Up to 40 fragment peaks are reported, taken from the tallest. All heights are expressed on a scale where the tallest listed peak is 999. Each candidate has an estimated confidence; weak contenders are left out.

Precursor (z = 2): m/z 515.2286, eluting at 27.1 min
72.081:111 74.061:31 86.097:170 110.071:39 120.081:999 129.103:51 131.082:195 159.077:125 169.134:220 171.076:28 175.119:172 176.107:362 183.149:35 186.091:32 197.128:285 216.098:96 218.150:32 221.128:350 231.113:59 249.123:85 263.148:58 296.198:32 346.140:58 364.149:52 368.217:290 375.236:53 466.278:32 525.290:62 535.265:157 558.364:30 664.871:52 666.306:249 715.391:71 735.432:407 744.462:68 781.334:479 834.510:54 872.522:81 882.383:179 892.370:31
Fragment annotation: 175.119: y1 +R; 375.236: y3 +TV; 535.265: y4 +C[Carbamidomethyl]; 666.306: y5 +M; 781.334: y6 +D; 882.383: y7 +T; 249.123: b2 +FT; 364.149: b3 +D; 231.113: b2-H2O; 346.140: b3-H2O; 221.128: a2; 72.081: immonium V; 74.061: immonium T; 120.081: immonium F
Rank 1: FTDMC[Carbamidomethyl]TVR
ID confidence: very strong, 99%
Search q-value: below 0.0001 | Protein: Phosphoribosylformylglycinamidine synthase subunit PurL (purL, Q0RB35) | Residues: 744-751 | Taxon: Frankia alni
Apparently also in the isolation window: SAGASVQLVAK (2+), giving 159.077: b2; 216.098: b3; 218.150: y2; 558.364: y5; 744.462: y7; 872.522: y9

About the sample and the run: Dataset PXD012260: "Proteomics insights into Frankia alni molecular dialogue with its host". Material from Frankia alni ACN14a was analysed. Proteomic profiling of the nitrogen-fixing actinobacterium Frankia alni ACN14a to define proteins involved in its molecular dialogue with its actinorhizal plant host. Recorded for this sample: strain: ACN14a. The digestion used trypsin. The instrument was Q Exactive.